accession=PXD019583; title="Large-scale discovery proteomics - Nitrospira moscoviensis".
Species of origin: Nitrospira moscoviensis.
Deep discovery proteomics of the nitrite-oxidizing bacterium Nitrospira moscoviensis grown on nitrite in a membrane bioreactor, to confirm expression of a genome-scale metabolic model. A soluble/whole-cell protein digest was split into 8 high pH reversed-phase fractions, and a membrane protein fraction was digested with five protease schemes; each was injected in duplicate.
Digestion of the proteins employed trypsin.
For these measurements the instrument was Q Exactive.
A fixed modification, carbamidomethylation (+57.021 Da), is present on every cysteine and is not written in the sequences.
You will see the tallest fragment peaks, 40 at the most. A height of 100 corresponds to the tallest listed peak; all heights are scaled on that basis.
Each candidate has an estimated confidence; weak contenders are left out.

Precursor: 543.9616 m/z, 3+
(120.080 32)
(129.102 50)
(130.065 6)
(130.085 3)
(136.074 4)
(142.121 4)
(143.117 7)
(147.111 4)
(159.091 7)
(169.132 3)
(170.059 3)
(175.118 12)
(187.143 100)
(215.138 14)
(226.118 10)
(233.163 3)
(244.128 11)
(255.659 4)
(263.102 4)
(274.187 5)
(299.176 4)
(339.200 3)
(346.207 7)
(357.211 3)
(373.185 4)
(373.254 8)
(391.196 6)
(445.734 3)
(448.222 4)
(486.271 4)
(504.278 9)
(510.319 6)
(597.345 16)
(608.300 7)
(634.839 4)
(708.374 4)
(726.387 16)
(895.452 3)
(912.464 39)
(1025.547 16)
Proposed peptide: TLFDKIWESHVVR, probability 0.99
Elemental formula: C76H116N20O20
Theoretical neutral mass: 1628.8675 Da
Mass error: -2.8 ppm
Intensity explained: 71%
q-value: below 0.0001
Protein match: 3-isopropylmalate dehydratase large subunit (leuC, A0A0K2GK01)
Protein's organism: Nitrospira moscoviensis
Residues the ladder does not order: T1-L2, D4-K5
Assignments:
(120.080 32) <immonium F>
(129.102 50) <none>
(130.065 6) <none>
(130.085 3) <none>
(136.074 4) <none>
(142.121 4) <none>
(143.117 7) <none>
(147.111 4) <none>
(159.091 7) <immonium W>
(169.132 3) <none>
(170.059 3) <none>
(175.118 12) <y1>
(187.143 100) <a2>
(215.138 14) <b2>
(226.118 10) <none>
(233.163 3) <none>
(244.128 11) <int(DK)>
(255.659 4) <y4^2>
(263.102 4) <int(FD)>
(274.187 5) <y2>
(299.176 4) <y5^2>
(339.200 3) <none>
(346.207 7) <none>
(357.211 3) <int(DKI)>
(373.185 4) <none>
(373.254 8) <y3>
(391.196 6) <int(FDK)>
(445.734 3) <none>
(448.222 4) <y7-17^2>
(486.271 4) <none>
(504.278 9) <y8-18^2>
(510.319 6) <none>
(597.345 16) <y5>
(608.300 7) <none>
(634.839 4) <y10^2>
(708.374 4) <y11^2>
(726.387 16) <y6>
(895.452 3) <none>
(912.464 39) <y7>
(1025.547 16) <y8>